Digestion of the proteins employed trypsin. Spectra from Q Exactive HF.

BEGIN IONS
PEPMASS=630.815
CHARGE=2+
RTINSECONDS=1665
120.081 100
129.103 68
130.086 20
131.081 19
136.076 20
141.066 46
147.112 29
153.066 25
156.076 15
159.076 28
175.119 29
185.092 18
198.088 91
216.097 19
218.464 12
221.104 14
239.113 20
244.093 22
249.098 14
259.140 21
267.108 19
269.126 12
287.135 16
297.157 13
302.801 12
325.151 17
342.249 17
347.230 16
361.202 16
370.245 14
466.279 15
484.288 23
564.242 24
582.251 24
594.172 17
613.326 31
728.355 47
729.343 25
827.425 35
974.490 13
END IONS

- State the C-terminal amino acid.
  That is lysine (K).

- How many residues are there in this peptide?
  Residues: 12.

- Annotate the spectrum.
  147.112 [y1 +K], 347.230 [y3 +TV], 484.288 [y4 +H], 613.326 [y5 +E], 728.355 [y6 +D], 827.425 [y7 +V], 974.490 [y8 +F], 159.076 [b2 +GT], 216.097 [b3 +G], 287.135 [b4 +A], 129.103 [y1-H2O], 130.086 [y1-NH3], 466.279 [y4-H2O], 141.066 [b2-H2O], 198.088 [b3-H2O], 269.126 [b4-H2O], 131.081 [a2], 259.140 [a4], 221.104 [int HT-H2O], 239.113 [int HT], 249.098 [int EH-H2O], 267.108 [int EH], 120.081 [Imm-F]

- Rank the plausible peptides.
  GTGAFVDEHTVK - 0.99

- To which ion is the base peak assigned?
  For m/z 120.081, the assignment is Imm-F: the immonium ion of phenylalanine.

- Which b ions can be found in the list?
  b2, b3 and b4.

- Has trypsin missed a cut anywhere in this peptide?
  Zero missed sites.